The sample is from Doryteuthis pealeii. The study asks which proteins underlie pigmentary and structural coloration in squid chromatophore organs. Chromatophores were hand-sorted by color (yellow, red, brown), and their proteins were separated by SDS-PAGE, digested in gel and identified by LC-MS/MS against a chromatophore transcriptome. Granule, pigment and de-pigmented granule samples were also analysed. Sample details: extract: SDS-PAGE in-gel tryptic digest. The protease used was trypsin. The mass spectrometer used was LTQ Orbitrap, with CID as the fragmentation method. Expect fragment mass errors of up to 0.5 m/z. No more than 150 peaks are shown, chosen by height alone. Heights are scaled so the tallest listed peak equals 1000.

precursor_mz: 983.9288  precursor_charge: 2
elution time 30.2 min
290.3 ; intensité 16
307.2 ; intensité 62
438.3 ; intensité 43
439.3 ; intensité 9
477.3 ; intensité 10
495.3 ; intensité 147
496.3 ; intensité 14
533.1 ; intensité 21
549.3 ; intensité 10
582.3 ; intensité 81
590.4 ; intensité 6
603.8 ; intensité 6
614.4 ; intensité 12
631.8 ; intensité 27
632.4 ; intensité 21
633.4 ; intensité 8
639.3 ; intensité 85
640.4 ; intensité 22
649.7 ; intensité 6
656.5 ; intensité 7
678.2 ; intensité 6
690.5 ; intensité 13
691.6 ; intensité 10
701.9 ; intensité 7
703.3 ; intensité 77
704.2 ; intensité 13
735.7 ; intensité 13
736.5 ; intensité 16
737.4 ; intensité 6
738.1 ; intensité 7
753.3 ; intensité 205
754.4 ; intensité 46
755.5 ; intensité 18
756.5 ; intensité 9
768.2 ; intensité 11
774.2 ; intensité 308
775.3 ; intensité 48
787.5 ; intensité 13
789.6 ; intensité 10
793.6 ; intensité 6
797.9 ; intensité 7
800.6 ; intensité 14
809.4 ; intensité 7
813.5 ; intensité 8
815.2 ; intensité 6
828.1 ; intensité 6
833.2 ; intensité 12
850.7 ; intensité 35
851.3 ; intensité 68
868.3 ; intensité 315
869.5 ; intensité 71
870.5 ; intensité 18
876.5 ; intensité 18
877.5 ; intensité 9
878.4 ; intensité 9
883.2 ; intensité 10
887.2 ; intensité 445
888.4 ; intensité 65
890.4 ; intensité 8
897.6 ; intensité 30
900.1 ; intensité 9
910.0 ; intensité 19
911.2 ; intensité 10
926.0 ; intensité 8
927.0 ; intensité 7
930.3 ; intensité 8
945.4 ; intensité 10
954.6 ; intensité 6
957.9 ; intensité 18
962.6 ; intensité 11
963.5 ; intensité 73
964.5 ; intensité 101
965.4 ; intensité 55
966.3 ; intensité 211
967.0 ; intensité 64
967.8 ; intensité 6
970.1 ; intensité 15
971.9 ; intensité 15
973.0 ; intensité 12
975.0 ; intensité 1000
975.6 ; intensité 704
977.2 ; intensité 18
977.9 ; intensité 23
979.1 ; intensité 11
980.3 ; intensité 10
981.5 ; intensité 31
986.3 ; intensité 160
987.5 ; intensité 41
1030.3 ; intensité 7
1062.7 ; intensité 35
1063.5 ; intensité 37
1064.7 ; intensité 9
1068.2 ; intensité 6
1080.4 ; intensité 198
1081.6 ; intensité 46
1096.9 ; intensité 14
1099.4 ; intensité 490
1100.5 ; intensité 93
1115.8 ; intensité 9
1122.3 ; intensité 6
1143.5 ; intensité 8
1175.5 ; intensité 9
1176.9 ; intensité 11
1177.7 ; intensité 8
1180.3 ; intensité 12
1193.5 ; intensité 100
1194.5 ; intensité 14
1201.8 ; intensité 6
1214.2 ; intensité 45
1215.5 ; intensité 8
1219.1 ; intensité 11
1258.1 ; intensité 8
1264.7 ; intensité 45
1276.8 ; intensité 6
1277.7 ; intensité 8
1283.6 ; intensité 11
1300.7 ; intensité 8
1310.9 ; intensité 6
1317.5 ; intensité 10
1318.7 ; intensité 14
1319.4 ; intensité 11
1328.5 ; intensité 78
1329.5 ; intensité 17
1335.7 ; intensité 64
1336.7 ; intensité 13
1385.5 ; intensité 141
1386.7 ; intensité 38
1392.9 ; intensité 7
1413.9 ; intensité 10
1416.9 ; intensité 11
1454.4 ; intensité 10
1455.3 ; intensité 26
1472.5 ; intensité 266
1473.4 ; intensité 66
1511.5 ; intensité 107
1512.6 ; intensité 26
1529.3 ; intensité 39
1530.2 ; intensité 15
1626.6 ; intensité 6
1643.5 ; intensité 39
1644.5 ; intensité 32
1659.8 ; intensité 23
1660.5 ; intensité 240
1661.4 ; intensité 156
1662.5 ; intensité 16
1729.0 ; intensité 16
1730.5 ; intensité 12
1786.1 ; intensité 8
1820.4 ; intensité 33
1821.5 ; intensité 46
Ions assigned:
- 307.2: y2
- 438.3: y3
- 495.3: y4
- 582.3: y5
- 639.3: y6
- 753.3: y7
- 868.3: y8
- 981.5: y9
- 1080.4: y10
- 1193.5: y11
- 1335.7: y13
- 897.6: y17(2+)
- 533.1: b4
- 703.3: b6
- 774.2: b7
- 887.2: b8
- 986.3: b9
- 1099.4: b10
- 1328.5: b12
- 1385.5: b13
- 1472.5: b14
- 1660.5: b16
- 851.3: y8-NH3
- 963.5: y9-H2O
- 964.5: y9-NH3
- 1511.5: b15-H2O
- 1643.5: b16-NH3
- 975.0: p-H2O(2+)
- 439.3: y3 13C
- 496.3: y4 13C
- 640.4: y6 13C
- 704.2: b6 13C
- 754.4: y7 13C
- 775.3: b7 13C
- 888.4: b8 13C
- 965.4: y9-NH3 13C
- 987.5: b9 13C
- 1100.5: b10 13C
- 1194.5: y11 13C
- 1329.5: b12 13C
- 1336.7: y13 13C
- 1386.7: b13 13C
- 1473.4: b14 13C
- 1644.5: b16-NH3 13C
- 1661.4: b16 13C
Sequence: (ac)-MDDEVAALVIDNGSGMC(cam)K [99%]
Mass error: -2.6 ppm
Matched intensity: 70%
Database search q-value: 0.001
Protein: Beta actin (A4D0I0)
Precursor neutral mass: 1965.843 Da